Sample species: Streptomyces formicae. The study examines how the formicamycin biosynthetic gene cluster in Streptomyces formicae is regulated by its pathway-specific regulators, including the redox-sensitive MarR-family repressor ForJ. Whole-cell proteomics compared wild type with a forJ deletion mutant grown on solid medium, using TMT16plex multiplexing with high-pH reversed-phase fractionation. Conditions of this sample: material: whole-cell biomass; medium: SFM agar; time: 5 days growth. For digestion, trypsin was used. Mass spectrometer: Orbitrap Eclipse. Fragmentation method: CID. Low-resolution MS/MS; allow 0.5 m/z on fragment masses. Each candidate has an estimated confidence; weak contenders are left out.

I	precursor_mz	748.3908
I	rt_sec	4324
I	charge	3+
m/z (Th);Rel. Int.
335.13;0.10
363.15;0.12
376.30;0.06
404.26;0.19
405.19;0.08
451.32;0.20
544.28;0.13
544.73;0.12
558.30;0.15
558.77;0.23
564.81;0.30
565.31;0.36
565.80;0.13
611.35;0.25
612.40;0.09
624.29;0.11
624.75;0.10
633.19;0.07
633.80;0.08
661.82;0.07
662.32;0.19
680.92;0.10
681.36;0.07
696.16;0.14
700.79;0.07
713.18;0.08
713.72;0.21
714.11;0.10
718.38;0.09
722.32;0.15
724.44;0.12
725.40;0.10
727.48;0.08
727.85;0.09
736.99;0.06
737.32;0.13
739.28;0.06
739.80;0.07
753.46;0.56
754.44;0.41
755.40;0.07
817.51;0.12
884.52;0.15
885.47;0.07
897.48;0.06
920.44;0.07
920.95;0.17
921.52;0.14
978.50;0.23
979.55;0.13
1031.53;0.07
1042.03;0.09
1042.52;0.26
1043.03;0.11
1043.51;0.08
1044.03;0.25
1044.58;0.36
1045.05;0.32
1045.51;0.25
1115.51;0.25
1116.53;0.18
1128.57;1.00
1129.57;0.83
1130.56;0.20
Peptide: [+304.2071]-VYADPAGHPFC[+57.0215]LC[+57.0215]K[+304.2071], 99%
Modifications: a TMTpro tag on the N-terminus, carbamidomethylation on C11, carbamidomethylation on C13 and a TMTpro tag on K14 | Chemical formula: C89[13C]14H157N21[15N]4O26S2 | Share of listed intensity explained: 49% | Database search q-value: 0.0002 | From protein: Glyoxalase/bleomycin resistance protein/dioxygenase (KY5_3215c, A0A291Q9S7)
Marked peaks:
* 376.30 = a1
* 404.26 = b1
* 451.32 = y1
* 558.77 = b8^2
* 564.81 = y6^2
* 611.35 = y2
* 612.40 = y2 isotope
* 633.80 = y7^2
* 662.32 = y8^2
* 724.44 = y3
* 736.99 = y10-18^2
* 753.46 = b4
* 884.52 = y4
* 885.47 = y4 isotope
* 920.95 = y13^2
* 921.52 = b6
* 978.50 = b7
* 979.55 = b7 isotope
* 1031.53 = y5
* 1115.51 = b8
* 1116.53 = b8 isotope
* 1128.57 = y6
* 1129.57 = y6 isotope